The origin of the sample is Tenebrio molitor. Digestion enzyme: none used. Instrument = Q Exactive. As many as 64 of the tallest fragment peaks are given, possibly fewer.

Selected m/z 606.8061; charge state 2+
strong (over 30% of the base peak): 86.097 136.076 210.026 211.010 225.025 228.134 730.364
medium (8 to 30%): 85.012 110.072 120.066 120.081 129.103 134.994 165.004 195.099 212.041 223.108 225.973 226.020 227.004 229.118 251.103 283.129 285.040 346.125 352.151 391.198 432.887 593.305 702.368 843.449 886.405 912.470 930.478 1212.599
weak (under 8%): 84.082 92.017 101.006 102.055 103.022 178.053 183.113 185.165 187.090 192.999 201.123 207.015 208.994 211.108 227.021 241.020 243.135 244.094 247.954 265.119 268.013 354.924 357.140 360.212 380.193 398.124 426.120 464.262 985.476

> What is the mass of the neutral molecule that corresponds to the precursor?
1211.598 Da, from (m/z − 1.00728) × 2.

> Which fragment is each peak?
120.066 → y1 +T
283.129 → y2 +Y
886.405 → y7
985.476 → y8 +V
228.134 → b2 +LN
464.262 → b4 +VH
593.305 → b5 +E
730.364 → b6 +H
843.449 → b7 +I
930.478 → b8 +S
102.055 → y1-H2O
265.119 → y2-H2O
352.151 → y3-H2O
211.108 → b2-NH3
912.470 → b8-H2O
702.368 → a6
1212.599 → parent
183.113 → internal IS-H2O
201.123 → internal IS
223.108 → internal SY-CO
251.103 → internal SY
380.193 → internal EHI
86.097 → L/I immonium
110.072 → H immonium
136.076 → Y immonium

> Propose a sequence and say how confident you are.
LNVHEHISYT
Confidence: firm, 99%